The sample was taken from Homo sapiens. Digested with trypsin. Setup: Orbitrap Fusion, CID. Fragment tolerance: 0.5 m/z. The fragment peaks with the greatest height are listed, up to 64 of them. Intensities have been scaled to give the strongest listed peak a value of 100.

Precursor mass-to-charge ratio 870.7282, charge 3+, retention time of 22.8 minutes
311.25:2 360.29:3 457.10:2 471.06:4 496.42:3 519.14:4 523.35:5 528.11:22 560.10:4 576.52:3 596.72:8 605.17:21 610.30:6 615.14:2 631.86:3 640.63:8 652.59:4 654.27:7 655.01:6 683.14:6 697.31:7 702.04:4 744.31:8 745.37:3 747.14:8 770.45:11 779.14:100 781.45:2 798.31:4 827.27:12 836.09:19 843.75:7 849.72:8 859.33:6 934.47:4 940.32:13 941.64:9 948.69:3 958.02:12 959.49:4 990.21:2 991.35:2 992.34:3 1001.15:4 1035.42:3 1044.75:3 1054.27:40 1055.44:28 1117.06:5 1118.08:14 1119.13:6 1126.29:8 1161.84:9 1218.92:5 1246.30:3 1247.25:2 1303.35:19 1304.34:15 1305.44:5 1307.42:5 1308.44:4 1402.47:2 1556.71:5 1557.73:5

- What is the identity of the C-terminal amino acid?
  The residue is arginine (R).

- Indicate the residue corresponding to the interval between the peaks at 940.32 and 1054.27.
  The gap equals 113.95 and corresponds to asparagine (N), which has a residue mass of 114.04.

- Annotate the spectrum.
  y5 at 610.30, y6 at 697.31, y7 at 798.31, y9 at 1118.08, y10 at 1246.30, y11 at 1303.35, y12 at 1402.47, y14 at 1556.71, y14 2+ at 779.14, y15 2+ at 836.09, b4 at 744.31, b6 at 940.32, b7 at 1054.27, b7 2+ at 528.11, b9 2+ at 605.17, b10 at 1307.42, b10 2+ at 654.27, b12 2+ at 747.14, b19 2+ at 1161.84, b4 isotope at 745.37, b7 isotope at 1055.44, y9 isotope at 1119.13, y10 isotope at 1247.25, y11 isotope at 1304.34, b10 isotope at 1308.44, y14 isotope at 1557.73

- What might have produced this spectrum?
  (+229.16)-HEM(+15.99)TPVNPGVGQC(+57.02)C(+57.02)TSSYANR - high, 99%

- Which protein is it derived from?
  Alpha-fetoprotein (AFP, P02771), residues 488 to 508.

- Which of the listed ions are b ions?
  b4, b6, b7, b9, b10, b12 and b19.

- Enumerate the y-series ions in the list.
  y5, y6, y7, y9, y10, y11, y12, y14 and y15.